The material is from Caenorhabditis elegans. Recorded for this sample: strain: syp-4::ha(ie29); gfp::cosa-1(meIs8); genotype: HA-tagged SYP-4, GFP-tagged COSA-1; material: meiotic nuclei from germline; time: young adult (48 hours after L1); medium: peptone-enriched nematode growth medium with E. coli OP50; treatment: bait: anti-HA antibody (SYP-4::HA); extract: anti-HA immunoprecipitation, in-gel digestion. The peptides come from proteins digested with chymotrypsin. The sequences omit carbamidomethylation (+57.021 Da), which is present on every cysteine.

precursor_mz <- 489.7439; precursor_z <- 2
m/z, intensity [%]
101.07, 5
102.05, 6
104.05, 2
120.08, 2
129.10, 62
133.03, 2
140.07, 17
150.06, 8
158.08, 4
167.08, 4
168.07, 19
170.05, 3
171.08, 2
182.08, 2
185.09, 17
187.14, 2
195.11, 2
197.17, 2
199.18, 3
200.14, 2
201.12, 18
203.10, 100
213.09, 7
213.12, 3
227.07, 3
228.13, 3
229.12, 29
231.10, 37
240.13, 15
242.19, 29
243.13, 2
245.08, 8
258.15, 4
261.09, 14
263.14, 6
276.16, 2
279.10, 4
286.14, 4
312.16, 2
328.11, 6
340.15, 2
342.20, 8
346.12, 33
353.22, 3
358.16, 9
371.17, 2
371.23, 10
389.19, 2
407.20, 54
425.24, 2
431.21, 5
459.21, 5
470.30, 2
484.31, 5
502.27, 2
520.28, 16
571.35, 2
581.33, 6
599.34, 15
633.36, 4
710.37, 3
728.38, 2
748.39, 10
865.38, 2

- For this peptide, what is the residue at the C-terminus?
  Methionine, i.e. M.

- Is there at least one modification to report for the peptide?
  None to report.

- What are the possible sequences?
  TEDIIKEM
Match confidence: confident
Could also be: none in contention

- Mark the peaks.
  102.05	E immonium
104.05	M immonium
150.06	y1
201.12	DI-CO internal
203.10	a2
213.09	b2-H2O
227.07	ED-H2O internal
229.12	DI internal
231.10	b2
240.13	KE-H2O internal
242.19	IK internal
245.08	ED internal
258.15	KE internal
261.09	y2-H2O
279.10	y2
328.11	b3-H2O
340.15	EDI-H2O internal
342.20	DII internal
346.12	b3
353.22	IKE-H2O internal
358.16	EDI internal
371.23	IKE internal
389.19	y3-H2O
407.20	y3
431.21	a4
459.21	b4
470.30	DIIK internal
484.31	IIKE internal
502.27	y4-H2O
520.28	y4
633.36	y5
748.39	y6

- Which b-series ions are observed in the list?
  b2, b3 and b4.